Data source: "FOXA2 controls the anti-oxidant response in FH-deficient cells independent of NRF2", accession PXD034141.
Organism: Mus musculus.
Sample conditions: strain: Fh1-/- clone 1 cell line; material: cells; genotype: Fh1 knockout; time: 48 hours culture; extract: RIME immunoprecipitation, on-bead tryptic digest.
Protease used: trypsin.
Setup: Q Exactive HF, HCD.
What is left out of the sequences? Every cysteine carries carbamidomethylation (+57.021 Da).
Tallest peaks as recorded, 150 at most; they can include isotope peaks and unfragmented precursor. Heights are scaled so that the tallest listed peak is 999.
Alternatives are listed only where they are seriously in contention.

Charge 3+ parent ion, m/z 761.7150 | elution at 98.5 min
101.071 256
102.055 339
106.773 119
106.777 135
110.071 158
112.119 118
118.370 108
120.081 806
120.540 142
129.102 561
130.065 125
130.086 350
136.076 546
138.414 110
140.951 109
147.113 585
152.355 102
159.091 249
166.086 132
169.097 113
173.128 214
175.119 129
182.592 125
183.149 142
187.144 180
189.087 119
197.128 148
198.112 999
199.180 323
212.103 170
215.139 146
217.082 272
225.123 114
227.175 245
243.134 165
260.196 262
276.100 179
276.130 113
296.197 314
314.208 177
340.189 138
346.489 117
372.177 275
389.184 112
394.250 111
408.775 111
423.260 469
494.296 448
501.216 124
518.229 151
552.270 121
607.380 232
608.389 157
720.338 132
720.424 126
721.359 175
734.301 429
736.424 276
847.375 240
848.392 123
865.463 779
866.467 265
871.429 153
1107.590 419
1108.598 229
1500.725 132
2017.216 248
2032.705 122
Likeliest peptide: KTDLEM(ox)QIESLNEELAYLK 90%
Molecular formula: C99H163N23O36S; Explained intensity: 38%; Bond coverage: 7 of 18; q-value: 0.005; Protein match: Keratin, type I cytoskeletal 13 (Krt13, P08730); Protein positions: 214-232; Taxon: Mus musculus; Precursor neutral mass: 2282.123 Da; Peptide ends: one end was not made by the enzyme
Peak assignments: 147.113 = y1 | 260.196 = y2 | 423.260 = y3 | 494.296 = y4 | 607.380 = y5 | 736.424 = y6 | 865.463 = y7 | 129.102 = y1-H2O | 130.086 = y1-NH3 | 372.177 = internal EEL | 389.184 = internal M(ox)QI | 518.229 = internal LEM(ox)Q | 101.071 = imm(Q) | 102.055 = imm(E) | 136.076 = imm(Y) | 608.389 = y5 iso1 | 866.467 = y7 iso1